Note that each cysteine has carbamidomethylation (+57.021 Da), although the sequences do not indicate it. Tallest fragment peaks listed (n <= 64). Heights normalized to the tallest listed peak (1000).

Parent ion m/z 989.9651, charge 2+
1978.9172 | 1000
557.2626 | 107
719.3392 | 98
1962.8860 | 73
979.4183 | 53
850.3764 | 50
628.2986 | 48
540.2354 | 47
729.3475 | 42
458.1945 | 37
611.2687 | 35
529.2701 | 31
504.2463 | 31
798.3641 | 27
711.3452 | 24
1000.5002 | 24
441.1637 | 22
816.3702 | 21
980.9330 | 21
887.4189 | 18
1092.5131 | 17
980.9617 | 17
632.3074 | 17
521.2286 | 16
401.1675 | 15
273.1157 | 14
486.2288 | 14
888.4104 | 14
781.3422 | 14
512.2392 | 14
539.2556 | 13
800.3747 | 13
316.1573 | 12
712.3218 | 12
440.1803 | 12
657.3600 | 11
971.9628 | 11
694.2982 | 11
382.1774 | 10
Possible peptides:
* ASNAGGVATSALEMSQNSQR (very high, 99%)
Error: -0.9 ppm
Explained intensity: 89%
Order taken from the database: A1-N3, A4-G5, N17-R20
Assigned peaks: 273.1157 b3+, 401.1675 b5+, 440.1803 b6-H2O+, 441.1637 b6-NH3+, 458.1945 b6+, 486.2288 y4-H2O+, 504.2463 y4+, 529.2701 a7+, 539.2556 b7-H2O+, 540.2354 b7-NH3+, 557.2626 b7+, 611.2687 b8-NH3+, 628.2986 b8+, 632.3074 y5+, 711.3452 b9-H2O+, 712.3218 b9-NH3+, 719.3392 y6+, 729.3475 b9+, 798.3641 b10-H2O+, 816.3702 b10+, 850.3764 y7+, 887.4189 b11+, 979.4183 y8+, 980.9617 parent-H2O++, 1000.5002 b12+, 1092.5131 y9+, 1978.9172 parent+

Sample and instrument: The digest was prepared with trypsin.